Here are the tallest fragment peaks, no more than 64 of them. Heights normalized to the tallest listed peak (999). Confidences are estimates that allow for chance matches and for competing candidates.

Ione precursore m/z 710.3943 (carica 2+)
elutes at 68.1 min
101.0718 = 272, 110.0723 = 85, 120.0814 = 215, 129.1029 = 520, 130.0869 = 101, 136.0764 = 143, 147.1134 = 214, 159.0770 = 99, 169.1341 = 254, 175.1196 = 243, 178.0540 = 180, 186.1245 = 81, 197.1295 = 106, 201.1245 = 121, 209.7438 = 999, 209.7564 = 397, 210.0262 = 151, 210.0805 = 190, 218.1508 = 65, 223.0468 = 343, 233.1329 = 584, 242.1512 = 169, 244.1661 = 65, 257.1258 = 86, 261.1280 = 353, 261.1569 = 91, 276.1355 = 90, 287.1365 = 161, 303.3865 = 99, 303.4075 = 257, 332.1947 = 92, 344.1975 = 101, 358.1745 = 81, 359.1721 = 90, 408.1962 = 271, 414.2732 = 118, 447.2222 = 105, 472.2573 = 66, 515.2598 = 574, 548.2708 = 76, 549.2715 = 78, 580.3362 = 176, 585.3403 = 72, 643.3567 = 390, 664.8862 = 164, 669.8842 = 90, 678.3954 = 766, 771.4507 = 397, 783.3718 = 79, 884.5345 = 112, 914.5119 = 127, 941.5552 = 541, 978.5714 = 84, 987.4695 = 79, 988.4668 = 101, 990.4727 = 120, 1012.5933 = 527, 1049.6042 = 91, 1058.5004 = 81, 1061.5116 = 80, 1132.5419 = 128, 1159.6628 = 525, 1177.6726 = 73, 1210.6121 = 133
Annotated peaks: {"y1 +R": 175.1196, "y4 +PNE": 515.2598, "y5 +K": 643.3567, "y6 +K": 771.4507, "y7 +L": 884.5345, "y8 +G": 941.5552, "y9 +A": 1012.5933, "y10 +F": 1159.6628, "y10(2+)": 580.3362, "b2 +M[+15.9949]I": 261.1280, "b3 +F": 408.1962, "y2-NH3": 287.1365, "b2-CH4SO": 197.1295, "b3-CH4SO": 344.1975, "b5-CH4SO": 472.2573, "b6-CH4SO": 585.3403, "a2": 233.1329, "parent-CH4SO(2+)": 678.3954, "internal AGL": 242.1512, "internal FAG": 276.1355, "imm(F)": 120.0814}
Peptide: M[+15.9949]IFAGLKKPNER [0.99]
PTMs: oxidation on M1 | Calculated mass: 1418.7704 Da | Protein: Cytochrome c-2 (Cyt-c-p, P84029) | Position in protein: 85-96 | Protein's organism: Drosophila melanogaster | Measured neutral mass: 1418.774 Da | Residues the ladder does not order: M1-I2, P9-E11

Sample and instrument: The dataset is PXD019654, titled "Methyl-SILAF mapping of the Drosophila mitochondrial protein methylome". Organism of origin: Drosophila melanogaster. Peptides were produced with trypsin as the protease. Fragmentation by HCD.